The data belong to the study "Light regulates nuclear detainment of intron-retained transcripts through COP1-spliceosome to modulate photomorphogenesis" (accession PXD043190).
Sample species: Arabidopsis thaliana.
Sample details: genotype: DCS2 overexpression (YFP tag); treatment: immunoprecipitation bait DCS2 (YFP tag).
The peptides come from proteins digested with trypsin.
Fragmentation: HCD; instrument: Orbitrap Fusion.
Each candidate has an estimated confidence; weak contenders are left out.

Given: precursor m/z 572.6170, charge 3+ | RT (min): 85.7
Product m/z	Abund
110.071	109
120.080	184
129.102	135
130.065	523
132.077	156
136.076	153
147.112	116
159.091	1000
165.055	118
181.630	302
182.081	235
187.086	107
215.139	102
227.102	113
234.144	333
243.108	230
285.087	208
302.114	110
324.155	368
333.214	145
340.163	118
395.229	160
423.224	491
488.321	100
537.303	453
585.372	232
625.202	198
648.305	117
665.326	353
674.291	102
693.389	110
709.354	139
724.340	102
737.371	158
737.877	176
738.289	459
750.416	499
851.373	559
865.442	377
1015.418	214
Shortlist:
1. NQPPEVWDGGVGFVSK, secure
Modified residues: none
Calculated mass: 1714.8315 Da
Precursor mass error: -1.3 ppm
Matched intensity: 57%
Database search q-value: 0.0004
Observed mass: 1714.829 Da
Residues whose order the peaks leave open: N1-Q2, P4-V6, G10-V11, G12-F13
Annotated peaks: {"120.080": "immonium F", "129.102": "y1-18", "147.112": "y1", "159.091": "immonium W", "227.102": "int(PE)", "234.144": "y2", "243.108": "b2", "302.114": "int(WD)", "324.155": "int(PPE)", "333.214": "y3", "340.163": "b3", "423.224": "int(PPEV)", "537.303": "y5", "648.305": "b6-17", "665.326": "b6", "693.389": "y7", "737.371": "y14^2", "737.877": "y14^2 iso1", "750.416": "y8", "865.442": "y9"}